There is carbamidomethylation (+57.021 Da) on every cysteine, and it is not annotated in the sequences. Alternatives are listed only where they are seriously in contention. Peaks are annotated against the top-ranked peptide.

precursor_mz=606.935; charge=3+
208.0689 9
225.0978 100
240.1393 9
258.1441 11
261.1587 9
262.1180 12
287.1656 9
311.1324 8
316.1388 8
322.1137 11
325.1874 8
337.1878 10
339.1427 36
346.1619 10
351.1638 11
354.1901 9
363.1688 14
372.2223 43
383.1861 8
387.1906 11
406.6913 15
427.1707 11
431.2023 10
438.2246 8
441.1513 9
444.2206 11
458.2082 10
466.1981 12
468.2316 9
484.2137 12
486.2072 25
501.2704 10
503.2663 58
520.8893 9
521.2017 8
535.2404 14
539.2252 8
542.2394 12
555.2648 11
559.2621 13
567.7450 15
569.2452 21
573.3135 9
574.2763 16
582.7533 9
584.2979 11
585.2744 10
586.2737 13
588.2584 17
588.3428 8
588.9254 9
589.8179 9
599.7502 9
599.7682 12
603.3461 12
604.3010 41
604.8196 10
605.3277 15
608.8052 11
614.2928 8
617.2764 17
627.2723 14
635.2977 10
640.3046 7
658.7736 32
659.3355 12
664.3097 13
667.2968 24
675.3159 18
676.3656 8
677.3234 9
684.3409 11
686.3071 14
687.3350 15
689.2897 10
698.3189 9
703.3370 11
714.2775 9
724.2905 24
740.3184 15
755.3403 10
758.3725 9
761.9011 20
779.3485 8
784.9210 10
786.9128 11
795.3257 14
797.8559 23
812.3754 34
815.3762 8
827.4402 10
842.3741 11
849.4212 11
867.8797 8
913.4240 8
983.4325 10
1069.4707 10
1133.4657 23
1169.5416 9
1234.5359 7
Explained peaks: {"372.2223": "y3 +PQK", "503.2663": "y4 +M", "675.3159": "y6 +GD", "812.3754": "y7 +H", "406.6913": "y7^2+", "1133.4657": "y10 +SSM[Oxidation]", "667.2968": "y12^2+ +TV", "797.8559": "y14^2+ +NF", "225.0978": "b2 +SH", "339.1427": "b3 +N", "486.2072": "b4 +F", "658.7736": "b12^2+", "724.2905": "b13^2+ +M", "258.1441": "y2-NH3", "1069.4707": "y10-CH4SO", "635.2977": "y12-CH4SO^2+", "322.1137": "b3-NH3", "569.2452": "b5-H2O", "755.3403": "b7-H2O", "842.3741": "b8-H2O", "363.1688": "NFT internal"}
Peptide call: SHNFTVSSM[Oxidation]HGDMPQK 0.99
Backbone bonds with an ion: 8 of 15
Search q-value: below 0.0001
Measured neutral mass: 1817.783 Da
Order not shown by the fragments: S1-H2, T5-V6, S7-M9, G11-D12, P14-K16

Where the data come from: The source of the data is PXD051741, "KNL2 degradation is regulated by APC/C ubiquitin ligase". Source organism: Arabidopsis thaliana. Enzyme: trypsin. Instrument | maXis.